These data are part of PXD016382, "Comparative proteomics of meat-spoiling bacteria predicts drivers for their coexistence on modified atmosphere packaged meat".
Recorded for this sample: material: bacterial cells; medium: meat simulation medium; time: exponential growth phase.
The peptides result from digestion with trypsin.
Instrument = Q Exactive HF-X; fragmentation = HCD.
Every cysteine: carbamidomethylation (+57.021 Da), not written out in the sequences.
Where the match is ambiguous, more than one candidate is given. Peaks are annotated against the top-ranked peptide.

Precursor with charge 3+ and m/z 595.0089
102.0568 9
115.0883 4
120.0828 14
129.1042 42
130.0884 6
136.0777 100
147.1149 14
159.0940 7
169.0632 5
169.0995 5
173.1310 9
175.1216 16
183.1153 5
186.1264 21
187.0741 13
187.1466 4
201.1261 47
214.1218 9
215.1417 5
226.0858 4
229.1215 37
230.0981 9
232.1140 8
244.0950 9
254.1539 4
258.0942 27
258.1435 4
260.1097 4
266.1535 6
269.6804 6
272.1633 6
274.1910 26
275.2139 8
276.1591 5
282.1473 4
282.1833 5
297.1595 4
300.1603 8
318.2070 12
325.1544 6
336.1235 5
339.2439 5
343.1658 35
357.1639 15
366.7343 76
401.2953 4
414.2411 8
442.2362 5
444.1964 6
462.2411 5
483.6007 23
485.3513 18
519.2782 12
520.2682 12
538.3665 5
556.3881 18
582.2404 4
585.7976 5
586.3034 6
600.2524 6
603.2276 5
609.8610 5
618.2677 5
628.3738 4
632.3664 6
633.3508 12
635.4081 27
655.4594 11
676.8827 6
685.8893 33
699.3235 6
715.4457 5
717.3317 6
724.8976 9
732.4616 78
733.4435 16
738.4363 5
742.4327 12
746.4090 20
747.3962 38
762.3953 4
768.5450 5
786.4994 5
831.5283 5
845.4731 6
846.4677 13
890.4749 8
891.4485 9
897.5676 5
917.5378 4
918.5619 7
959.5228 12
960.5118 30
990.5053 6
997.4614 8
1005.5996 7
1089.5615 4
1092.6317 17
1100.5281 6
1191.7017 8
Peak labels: {"y(1) +K": 147.1149, "y(2) +K": 275.2139, "y(4) +PI": 485.3513, "y(5) +A": 556.3881, "y(6) +V": 655.4594, "y(7) +L": 768.5450, "y(11)^2+": 628.3738, "y(12)^2+ +N[Deamidated]": 685.8893, "y(13)^2+ +L": 742.4327, "b(2) +EG": 187.0741, "b(3) +L": 300.1603, "y(1)-H2O": 129.1042, "y(1)-NH3": 130.0884, "y(12)-H2O^2+": 676.8827, "b(2)-H2O": 169.0632, "b(3)-H2O": 282.1473, "b(9)-H2O": 997.4614, "a(1)": 102.0568, "a(3)": 272.1633}
Peptide call: EGLLN[Deamidated]DDKELVAPIKK
Confidence: good, 90%
Monoisotopic mass: 1781.9775 Da
Precursor mass error: +15.3 ppm
Explained intensity: 18%
Protein's organism: Carnobacterium divergens
Neutral mass: 1782.005 Da
Order taken from the database: E1-G2, D6-E9, P13-I14